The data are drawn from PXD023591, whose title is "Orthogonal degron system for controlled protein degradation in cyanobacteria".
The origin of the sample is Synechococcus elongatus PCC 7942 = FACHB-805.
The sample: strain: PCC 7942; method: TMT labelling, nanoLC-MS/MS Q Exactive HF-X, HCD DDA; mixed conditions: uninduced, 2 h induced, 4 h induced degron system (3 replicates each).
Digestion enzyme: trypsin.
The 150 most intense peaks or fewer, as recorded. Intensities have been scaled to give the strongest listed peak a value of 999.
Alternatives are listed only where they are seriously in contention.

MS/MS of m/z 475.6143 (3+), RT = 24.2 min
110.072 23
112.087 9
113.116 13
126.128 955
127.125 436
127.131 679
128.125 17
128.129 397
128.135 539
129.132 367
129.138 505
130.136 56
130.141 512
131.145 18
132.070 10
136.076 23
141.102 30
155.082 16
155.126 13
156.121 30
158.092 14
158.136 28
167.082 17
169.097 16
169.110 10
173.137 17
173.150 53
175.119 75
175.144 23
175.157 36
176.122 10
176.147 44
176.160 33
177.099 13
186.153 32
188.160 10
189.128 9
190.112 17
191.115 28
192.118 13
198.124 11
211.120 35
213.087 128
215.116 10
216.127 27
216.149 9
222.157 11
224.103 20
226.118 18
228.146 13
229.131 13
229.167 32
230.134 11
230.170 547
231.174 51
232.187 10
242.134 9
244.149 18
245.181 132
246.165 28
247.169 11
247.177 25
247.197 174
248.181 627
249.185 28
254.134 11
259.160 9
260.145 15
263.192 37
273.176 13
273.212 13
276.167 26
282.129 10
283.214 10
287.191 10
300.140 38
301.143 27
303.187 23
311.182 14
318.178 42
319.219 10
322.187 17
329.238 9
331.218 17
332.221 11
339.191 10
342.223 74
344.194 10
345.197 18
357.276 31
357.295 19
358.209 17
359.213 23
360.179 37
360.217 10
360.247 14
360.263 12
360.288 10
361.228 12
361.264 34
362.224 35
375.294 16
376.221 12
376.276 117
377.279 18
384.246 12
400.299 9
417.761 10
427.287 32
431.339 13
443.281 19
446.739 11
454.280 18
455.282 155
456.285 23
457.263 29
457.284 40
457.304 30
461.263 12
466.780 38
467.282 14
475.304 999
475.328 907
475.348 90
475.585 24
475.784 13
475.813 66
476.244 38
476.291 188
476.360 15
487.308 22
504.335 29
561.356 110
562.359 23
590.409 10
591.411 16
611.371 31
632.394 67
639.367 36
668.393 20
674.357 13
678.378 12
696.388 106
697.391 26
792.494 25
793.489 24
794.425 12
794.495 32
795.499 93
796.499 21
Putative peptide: [TMT6plex]-GPAPSGPAGQK[TMT6plex]
Match probability: 99%
Mods: a TMT 6/10/11-plex tag on the N-terminus and a TMT 6/10/11-plex tag on K11
Elemental formula: C57[13C]8H107N15[15N]2O18
Theoretical neutral mass: 1423.8189 Da
Measured neutral mass: 1423.821 Da
Fragment annotation:
tag reporter 126.13
tag reporter 127.13
intact tag 230.17
tag reporter 128.14
tag reporter 130.14
tag reporter 129.14
tag reporter 127.13
tag reporter 128.13
tag reporter 129.13
b3 455.28
y1 376.28
y3 561.36
b6 696.39
y4 632.39
tag reporter 130.14
intact tag M+1 231.17
b5 639.37
a3 427.29
a5 611.37
y2 504.34
b6 M+1 697.39
b3 M+1 456.29
y3 M+1 562.36
y2-17 487.31
a6 668.39
tag reporter 131.15
y1 M+1 377.28
tag reporter 128.13
b2 384.25
b6-18 678.38
b1 287.19